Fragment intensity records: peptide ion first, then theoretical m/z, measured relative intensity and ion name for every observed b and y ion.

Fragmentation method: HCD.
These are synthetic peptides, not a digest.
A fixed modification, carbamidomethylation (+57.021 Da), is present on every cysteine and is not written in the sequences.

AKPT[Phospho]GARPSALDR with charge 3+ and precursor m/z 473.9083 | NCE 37
pic 175.119 / 100 "y1";
pic 658.352 / 79 "y6";
pic 471.759 / 59 "y9^2";
pic 200.139 / 25 "b2";
pic 561.299 / 10 "y5";
pic 443.249 / 8 "y8^2";
pic 329.680 / 7 "y6^2";
pic 403.230 / 7 "y3";
pic 474.267 / 6 "y4";
pic 290.146 / 5 "y2";
pic 407.730 / 5 "y7^2"

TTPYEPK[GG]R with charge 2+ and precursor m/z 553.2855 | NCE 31
pic 452.238 / 100 "y6^2";
pic 903.468 / 55 "y6";
pic 514.310 / 38 "y3";
pic 643.352 / 32 "y4";
pic 806.416 / 28 "y5";
pic 203.103 / 11 "b2";
pic 502.762 / 2 "y7^2";
pic 403.711 / 1 "y5^2"

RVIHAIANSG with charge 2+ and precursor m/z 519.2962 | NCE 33
pic 289.182 / 100 "b5^2";
pic 577.357 / 74 "b5";
pic 345.724 / 43 "b6^2";
pic 506.320 / 43 "b4";
pic 381.243 / 39 "b7^2";
pic 690.441 / 33 "b6";
pic 438.264 / 24 "b8^2";
pic 761.478 / 24 "b7";
pic 369.261 / 17 "b3";
pic 163.071 / 15 "y2";
pic 875.521 / 9 "b8";
pic 481.780 / 8 "b9^2";
pic 277.114 / 7 "y3";
pic 256.177 / 3 "b2";
pic 348.151 / 3 "y4";
pic 669.331 / 2 "y7"

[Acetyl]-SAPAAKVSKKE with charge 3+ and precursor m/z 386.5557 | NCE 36
pic 479.290 / 100 "y9^2";
pic 276.155 / 79 "y2";
pic 430.764 / 71 "y8^2";
pic 491.282 / 57 "y4";
pic 590.351 / 51 "y5";
pic 789.483 / 36 "y7";
pic 860.520 / 33 "y8";
pic 395.245 / 29 "y7^2";
pic 718.446 / 25 "y6";
pic 148.060 / 23 "y1";
pic 359.727 / 23 "y6^2";
pic 404.250 / 20 "y3";
pic 514.809 / 12 "y10^2";
pic 295.679 / 4 "y5^2";
pic 246.145 / 3 "y4^2";
pic 505.803 / 3 "b10^2";
pic 298.140 / 2 "b3";
pic 369.177 / 2 "b4"

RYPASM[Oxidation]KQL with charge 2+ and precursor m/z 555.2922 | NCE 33
pic 850.424 / 100 "b7";
pic 722.329 / 95 "b6";
pic 489.745 / 76 "b8^2";
pic 575.294 / 36 "b5";
pic 488.262 / 30 "b4";
pic 260.160 / 29 "y2";
pic 320.172 / 25 "b2";
pic 388.255 / 13 "y3";
pic 425.716 / 9 "b7^2";
pic 132.102 / 6 "y1";
pic 790.413 / 6 "y7";
pic 622.323 / 3 "y5";
pic 288.150 / 2 "b5^2";
pic 361.668 / 2 "b6^2"

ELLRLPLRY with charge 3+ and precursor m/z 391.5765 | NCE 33
pic 548.319 / 100 "y4";
pic 465.798 / 69 "y7^2";
pic 409.256 / 39 "y6^2";
pic 451.266 / 38 "y3";
pic 522.340 / 14 "y8^2";
pic 274.663 / 11 "y4^2";
pic 661.403 / 10 "y5";
pic 338.182 / 8 "y2";
pic 182.081 / 3 "y1";
pic 512.319 / 2 "b4"